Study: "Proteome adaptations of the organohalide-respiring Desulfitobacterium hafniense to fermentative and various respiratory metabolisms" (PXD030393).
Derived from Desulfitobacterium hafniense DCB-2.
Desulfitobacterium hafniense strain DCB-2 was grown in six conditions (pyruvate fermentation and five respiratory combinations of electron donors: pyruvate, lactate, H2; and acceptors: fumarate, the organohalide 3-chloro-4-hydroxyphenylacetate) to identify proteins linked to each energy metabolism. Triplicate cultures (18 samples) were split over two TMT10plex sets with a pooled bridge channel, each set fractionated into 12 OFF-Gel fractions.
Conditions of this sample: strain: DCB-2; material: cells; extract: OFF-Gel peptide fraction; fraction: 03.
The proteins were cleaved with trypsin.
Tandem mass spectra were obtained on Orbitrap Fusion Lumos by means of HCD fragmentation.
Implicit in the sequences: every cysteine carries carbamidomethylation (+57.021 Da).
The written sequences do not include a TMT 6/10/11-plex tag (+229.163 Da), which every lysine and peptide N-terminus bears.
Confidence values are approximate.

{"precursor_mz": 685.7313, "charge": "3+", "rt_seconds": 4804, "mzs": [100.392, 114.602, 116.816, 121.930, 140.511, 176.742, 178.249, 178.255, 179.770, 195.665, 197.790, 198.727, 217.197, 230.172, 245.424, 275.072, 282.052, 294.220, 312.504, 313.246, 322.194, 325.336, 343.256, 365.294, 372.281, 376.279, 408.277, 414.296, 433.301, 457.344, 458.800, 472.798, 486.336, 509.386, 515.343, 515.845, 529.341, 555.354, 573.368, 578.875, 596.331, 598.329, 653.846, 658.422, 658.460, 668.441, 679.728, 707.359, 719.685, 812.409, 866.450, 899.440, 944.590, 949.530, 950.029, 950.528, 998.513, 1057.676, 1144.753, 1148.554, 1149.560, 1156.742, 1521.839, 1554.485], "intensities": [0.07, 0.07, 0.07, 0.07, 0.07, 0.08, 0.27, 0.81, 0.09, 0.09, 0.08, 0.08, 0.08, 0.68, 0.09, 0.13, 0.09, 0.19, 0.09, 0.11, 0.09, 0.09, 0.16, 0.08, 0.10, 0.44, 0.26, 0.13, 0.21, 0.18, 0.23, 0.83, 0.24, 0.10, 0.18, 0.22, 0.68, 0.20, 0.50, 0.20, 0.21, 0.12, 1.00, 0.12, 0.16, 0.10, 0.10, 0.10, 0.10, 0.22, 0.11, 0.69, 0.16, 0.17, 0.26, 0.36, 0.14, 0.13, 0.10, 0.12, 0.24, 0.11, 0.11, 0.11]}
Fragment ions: 376.279: y1; 433.301: y2; 596.331: y3; 812.409: y5; 899.440: y6; 998.513: y7; 294.220: b1 2+; 408.277: b3 2+; 944.590: b4; 472.798: b4 2+; 1057.676: b5; 529.341: b5 2+; 1156.742: b6; 578.875: b6 2+; 707.359: y4-H2O; 679.728: p-H2O 3+; 230.172: whole tag
Shortlist: {"KVEELVSSEM[Dioxidation]GK": "90%"}
Modified residues: dioxidation on M10 | Formula: C80[13C]12H158N17[15N]3O29S | Monoisotopic mass: 2054.1538 Da | Explained intensity: 40% | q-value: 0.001 | Precursor neutral mass: 2054.172 Da